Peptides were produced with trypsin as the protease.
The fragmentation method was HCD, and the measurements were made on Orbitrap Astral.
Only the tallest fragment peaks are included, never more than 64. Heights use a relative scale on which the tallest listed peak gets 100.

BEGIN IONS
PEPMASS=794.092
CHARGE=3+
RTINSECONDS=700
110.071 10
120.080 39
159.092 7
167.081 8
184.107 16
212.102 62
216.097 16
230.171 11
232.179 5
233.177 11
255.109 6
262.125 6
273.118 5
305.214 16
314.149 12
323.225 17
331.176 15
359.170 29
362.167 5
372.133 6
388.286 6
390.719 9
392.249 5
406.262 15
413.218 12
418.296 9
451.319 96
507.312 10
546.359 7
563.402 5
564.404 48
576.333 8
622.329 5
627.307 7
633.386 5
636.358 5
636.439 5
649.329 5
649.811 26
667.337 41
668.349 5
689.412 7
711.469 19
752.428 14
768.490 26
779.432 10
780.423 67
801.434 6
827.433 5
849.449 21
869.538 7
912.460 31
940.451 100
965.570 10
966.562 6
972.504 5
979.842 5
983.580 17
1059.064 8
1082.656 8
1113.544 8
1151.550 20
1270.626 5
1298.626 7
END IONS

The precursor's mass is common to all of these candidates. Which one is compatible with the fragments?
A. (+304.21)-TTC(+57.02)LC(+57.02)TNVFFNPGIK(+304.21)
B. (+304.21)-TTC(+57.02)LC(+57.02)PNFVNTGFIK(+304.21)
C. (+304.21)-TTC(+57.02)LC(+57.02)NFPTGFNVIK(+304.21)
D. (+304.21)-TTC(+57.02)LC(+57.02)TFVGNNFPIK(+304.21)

Candidate B, (+304.21)-TTC(+57.02)LC(+57.02)PNFVNTGFIK(+304.21).

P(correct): 0.99
Interpreted peaks:
120.080  imm. F
184.107  PN-CO internal
212.102  PN internal
216.097  NT internal
255.109  NTG-H2O internal
273.118  NTG internal
305.214  tag ion
359.170  PNF internal
372.133  C(+57.02)PN internal
406.262  b1
451.319  y1
507.312  b2
564.404  y2
649.329  b3-H2O
667.337  b3
711.469  y3
752.428  a4
768.490  y4
780.423  b4
869.538  y5
912.460  a5
940.451  b5
965.570  y6-H2O
966.562  y6-NH3
983.580  y6
1082.656  y7
1151.550  b7
1270.626  a8
1298.626  b8